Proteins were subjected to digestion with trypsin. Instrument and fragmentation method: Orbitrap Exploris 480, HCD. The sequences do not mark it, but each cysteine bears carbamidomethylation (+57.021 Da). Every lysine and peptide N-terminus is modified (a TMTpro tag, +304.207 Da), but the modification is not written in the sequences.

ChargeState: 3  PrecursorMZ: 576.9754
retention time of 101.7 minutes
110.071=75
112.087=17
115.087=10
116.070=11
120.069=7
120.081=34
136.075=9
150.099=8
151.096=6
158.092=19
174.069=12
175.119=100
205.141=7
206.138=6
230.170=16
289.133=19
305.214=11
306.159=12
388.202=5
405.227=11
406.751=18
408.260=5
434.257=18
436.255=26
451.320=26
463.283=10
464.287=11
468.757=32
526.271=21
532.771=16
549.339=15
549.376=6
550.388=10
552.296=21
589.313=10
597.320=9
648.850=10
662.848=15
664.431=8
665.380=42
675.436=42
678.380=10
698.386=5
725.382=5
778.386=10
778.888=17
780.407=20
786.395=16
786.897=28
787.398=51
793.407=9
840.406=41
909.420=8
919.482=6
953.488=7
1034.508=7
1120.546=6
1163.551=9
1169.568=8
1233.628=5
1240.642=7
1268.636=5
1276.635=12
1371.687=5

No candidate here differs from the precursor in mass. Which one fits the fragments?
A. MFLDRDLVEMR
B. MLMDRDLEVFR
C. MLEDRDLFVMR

C, sequence MLEDRDLFVMR. Counting the matched b and y ions gives 3 for A, 3 for B and 15 for C.

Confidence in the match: confident
What each peak is:
| m/z | ion |
|---|---|
| 175.12 | y1 |
| 665.38 | y5 |
| 120.08 | imm(F) |
| 468.76 | y7²⁺ |
| 436.26 | b1 |
| 552.30 | y4 |
| 526.27 | y8²⁺ |
| 780.41 | y6 |
| 158.09 | y1-NH3 |
| 289.13 | y2-NH3 |
| 112.09 | imm(R-NH3) |
| 532.77 | b6²⁺ |
| 662.85 | b8²⁺ |
| 549.34 | b2 |
| 306.16 | y2 |
| 1276.64 | y10-NH3 |
| 405.23 | y3 |
| 305.21 | whole tag |
| 678.38 | b3 |
| 589.31 | b7²⁺ |
| 1163.55 | y9-NH3 |
| 793.41 | b4 |
| 1034.51 | y8-NH3 |
| 919.48 | y7-NH3 |
| 408.26 | a1 |
| 388.20 | y3-NH3 |
Probable second peptide in the scan: EYQDLLNVK, charge 3, m/z 577.34; its peaks: y1 451.32, y2 550.39, b2 597.32, y3 664.43, b3 725.38, b4 840.41, b5 953.49